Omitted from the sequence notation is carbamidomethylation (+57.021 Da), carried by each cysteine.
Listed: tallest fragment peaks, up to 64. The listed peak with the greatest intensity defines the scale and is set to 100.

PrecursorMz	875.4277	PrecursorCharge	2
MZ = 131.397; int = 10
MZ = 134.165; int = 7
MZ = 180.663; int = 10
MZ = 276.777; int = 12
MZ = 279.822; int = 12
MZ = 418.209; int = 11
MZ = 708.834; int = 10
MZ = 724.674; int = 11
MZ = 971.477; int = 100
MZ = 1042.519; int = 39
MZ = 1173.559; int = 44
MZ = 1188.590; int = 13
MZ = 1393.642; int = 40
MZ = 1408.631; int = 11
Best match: VGTVGYMAPEVIDNER
ID confidence: 0.90
Modifications: none
Chemical formula: C75H120N20O26S
Theoretical neutral mass: 1748.8403 Da
Precursor error: +0.3 ppm
Intensity explained: 71%
Bonds covered: 5 of 15
Neutral mass: 1748.841 Da
Identified fragments: {"418.21": "y3", "971.48": "y8", "1042.52": "y9", "1173.56": "y10", "1393.64": "y12"}

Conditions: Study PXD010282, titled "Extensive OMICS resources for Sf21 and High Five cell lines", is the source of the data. Species in the dataset: Spodoptera frugiperda and Trichoplusia ni. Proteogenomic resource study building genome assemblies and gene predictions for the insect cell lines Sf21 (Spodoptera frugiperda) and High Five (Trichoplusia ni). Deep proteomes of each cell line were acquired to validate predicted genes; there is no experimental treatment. Enzymatic digestion was performed using trypsin. Note that fragments of known charge are reported as if singly charged.